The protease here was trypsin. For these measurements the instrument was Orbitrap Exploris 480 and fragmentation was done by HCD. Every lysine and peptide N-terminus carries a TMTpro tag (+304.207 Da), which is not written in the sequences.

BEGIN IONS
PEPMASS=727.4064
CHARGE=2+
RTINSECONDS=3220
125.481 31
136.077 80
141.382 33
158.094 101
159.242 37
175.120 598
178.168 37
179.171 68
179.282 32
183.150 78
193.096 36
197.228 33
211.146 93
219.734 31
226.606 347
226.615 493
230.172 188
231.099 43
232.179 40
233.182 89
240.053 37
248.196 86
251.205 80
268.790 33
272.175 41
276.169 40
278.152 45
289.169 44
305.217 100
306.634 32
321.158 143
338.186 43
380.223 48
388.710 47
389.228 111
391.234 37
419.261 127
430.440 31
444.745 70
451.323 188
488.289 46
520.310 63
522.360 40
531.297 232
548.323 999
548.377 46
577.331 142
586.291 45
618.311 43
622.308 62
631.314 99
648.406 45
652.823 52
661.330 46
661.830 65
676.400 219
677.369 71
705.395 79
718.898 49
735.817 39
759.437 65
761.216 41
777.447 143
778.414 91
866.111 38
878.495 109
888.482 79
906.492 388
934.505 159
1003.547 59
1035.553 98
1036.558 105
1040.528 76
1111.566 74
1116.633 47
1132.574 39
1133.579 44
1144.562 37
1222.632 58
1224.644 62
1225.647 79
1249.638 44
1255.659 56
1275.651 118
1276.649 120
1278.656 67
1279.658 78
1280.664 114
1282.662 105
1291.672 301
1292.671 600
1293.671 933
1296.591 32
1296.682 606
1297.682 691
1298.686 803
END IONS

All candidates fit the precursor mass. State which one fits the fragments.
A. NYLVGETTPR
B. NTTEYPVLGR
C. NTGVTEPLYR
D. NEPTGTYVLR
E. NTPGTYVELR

Option: C; peptide: NTGVTEPLYR.

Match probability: 0.99
Peaks accounted for: 548.323 y4, 175.120 y1, 906.492 b6, 531.297 y4-NH3, 676.400 b4, 934.505 y8, 777.447 b5, 321.158 y2-NH3, 577.331 b3, 419.261 b1, 878.495 a6, 1036.558 y9 M+1, 158.094 y1-NH3, 305.217 whole tag, 1035.553 y9, 778.414 y6, 136.077 imm Y, 888.482 b6-H2O, 677.369 y5, 759.437 b5-H2O, 520.310 b2, 1003.547 b7, 718.898 precursor-NH3++, 1116.633 b8, 648.406 a4, 338.186 y2